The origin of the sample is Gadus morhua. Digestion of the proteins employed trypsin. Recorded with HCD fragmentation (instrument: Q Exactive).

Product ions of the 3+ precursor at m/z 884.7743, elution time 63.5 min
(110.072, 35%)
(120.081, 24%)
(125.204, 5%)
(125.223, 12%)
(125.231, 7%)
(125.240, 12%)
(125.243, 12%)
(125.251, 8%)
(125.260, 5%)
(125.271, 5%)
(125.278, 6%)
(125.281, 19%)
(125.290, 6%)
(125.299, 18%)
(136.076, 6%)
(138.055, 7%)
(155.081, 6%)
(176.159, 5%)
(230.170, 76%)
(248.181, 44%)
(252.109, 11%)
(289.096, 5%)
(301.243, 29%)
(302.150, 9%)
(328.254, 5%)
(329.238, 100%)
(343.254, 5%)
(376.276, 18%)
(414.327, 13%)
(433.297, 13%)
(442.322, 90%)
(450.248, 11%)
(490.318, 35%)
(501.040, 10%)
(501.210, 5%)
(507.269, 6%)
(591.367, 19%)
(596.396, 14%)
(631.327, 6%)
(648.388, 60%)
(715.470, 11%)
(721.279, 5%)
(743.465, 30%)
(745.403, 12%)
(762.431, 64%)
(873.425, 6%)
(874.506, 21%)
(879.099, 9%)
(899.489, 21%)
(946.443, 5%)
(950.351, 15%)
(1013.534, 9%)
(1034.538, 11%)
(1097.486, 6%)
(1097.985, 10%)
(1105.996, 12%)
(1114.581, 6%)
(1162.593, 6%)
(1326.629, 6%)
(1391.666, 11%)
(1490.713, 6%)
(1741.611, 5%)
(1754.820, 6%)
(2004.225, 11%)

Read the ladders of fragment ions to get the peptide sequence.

Precursor m/z = 884.7743, charge = 3+, neutral mass = 2651.301 Da.

We read the y series from the C-terminus, starting from water plus a proton (19.018):
y1 376.276: +357.258 = K(+229.16)
y2 433.297: +57.021 = G
y3 490.318: +57.021 = G
y4 591.367: +101.049 = T
y5 648.388: +57.021 = G
y6 762.431: +114.043 = N
y7 899.489: +137.058 = H
y8 1013.534: +114.045 = N
y9 1114.581: +101.047 = T
y(n) 1490.713: +376.132 = an unread stretch
From the last y ion up to MH+: 1161.60 = an unread stretch

b fragments, read from the N-terminus, starting with one proton (1.007):
b1 329.238: +328.231 = V with the terminal +229.16
b2 442.322: +113.084 = L/I
b4 596.396: +154.074 = a mass that would fit G + P
b5 743.465: +147.069 = F
b6 874.506: +131.041 = M
b7 1034.538: +160.032 = C(+57.02)
b8 1162.593: +128.055 = Q
b(n) 1391.666: +229.073 = a mass that would fit D + N

The complement of y 1114.581 lies 147.07 from b 1391.666: F

So far the sequence reads (+229.16)-VL[154.074 Da]FMC(+57.02)Q[229.073 Da]FTNHNGTGGK(+229.16), with masses in place of the unread parts. Any L could be I.

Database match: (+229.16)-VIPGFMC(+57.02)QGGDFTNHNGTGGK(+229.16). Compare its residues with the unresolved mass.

Gap 154.074 -> PG (154.074)
Gap 229.073 -> GGD (229.070)
Peptide mass: 2651.299 Da (calculated).

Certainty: 0.99
What each peak is: 110.072 (H immonium) | 120.081 (F immonium) | 155.081 (internal PG) | 230.170 (whole tag) | 252.109 (internal NH) | 289.096 (internal C(+57.02)Q) | 301.243 (a(1)) | 302.150 (internal PGF) | 329.238 (b(1)) | 376.276 (y(1)) | 414.327 (a(2)) | 433.297 (y(2)) | 442.322 (b(2)) | 450.248 (y(7)^2) | 490.318 (y(3)) | 507.269 (y(8)^2) | 591.367 (y(4)) | 596.396 (b(4)) | 631.327 (y(10)^2) | 648.388 (y(5)) | 715.470 (a(5)) | 721.279 (internal PGFMC(+57.02)Q) | 743.465 (b(5)) | 745.403 (y(6)-NH3) | 762.431 (y(6)) | 874.506 (b(6)) | 879.099 (parent-NH3^3) | 899.489 (y(7)) | 1013.534 (y(8)) | 1034.538 (b(7)) | 1097.486 (y(19)-NH3^2) | 1097.985 (y(19)-NH3^2 13C) | 1105.996 (y(19)^2) | 1114.581 (y(9)) | 1162.593 (b(8)) | 1391.666 (b(11)) | 1490.713 (y(13))